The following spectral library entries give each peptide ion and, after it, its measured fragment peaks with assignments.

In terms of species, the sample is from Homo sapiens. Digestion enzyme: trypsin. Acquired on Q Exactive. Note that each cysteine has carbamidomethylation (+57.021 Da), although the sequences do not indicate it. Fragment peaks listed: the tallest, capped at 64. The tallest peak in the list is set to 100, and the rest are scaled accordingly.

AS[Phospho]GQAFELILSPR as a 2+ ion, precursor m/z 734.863
	359.2105 (25%)
	380.1677 (10%)
	403.7434 (37%)
	452.2793 (27%)
	472.2925 (27%) "y(4)"
	493.7948 (6%)
	499.2248 (4%)
	523.2926 (5%)
	527.2314 (4%)
	544.2448 (8%) "b(6)-98"
	585.3698 (35%) "y(5)"
	627.7738 (7%)
	661.3671 (22%)
	673.2954 (3%) "b(7)-98"
	698.4543 (50%) "y(6)"
	709.4322 (46%)
	718.3810 (6%)
	769.3594 (6%)
	782.4475 (41%)
	786.3792 (10%) "b(8)-98"
	806.4899 (33%)
	810.9576 (13%)
	827.4976 (70%) "y(7)"
	903.5395 (94%)
	956.5538 (8%) "y(8)-18"
	974.5654 (100%) "y(8)"
	986.5721 (23%)
	1045.6060 (81%) "y(9)"
	1099.6605 (19%)
Posterior probability: 0.99